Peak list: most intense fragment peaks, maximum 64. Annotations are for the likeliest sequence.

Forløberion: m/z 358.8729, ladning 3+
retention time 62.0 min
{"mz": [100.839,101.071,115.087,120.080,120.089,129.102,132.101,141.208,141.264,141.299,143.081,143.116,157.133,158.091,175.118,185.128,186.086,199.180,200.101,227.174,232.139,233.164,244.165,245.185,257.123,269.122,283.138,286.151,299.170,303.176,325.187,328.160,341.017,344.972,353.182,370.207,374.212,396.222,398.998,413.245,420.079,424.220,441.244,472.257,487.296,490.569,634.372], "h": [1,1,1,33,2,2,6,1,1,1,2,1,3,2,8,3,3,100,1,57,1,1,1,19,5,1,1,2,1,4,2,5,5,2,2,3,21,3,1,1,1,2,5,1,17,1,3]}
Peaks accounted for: immonium Q = 101.071, immonium F = 120.080, a2 = 157.133, y1-NH3 = 158.091, y1 = 175.118, b2 = 185.128, int AAN = 257.123, y2-NH3 = 286.151, y2 = 303.176, int AANA = 328.160, b4-NH3 = 353.182, b4 = 370.207, y3 = 374.212, b5-NH3 = 424.220, b5 = 441.244, y4 = 487.296, y5 = 634.372
Sequence: LAANAFLAQR
Probability: 99%
Calculated monoisotopic mass: 1073.5982 Da
Precursor error: -1.2 ppm
Cleavages seen: 7 of 9
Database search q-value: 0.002
Precursor neutral mass: 1073.597 Da

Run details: Source organism: Marchantia polymorpha. The sample was digested using trypsin. Which instrument and fragmentation? Q Exactive Plus and HCD.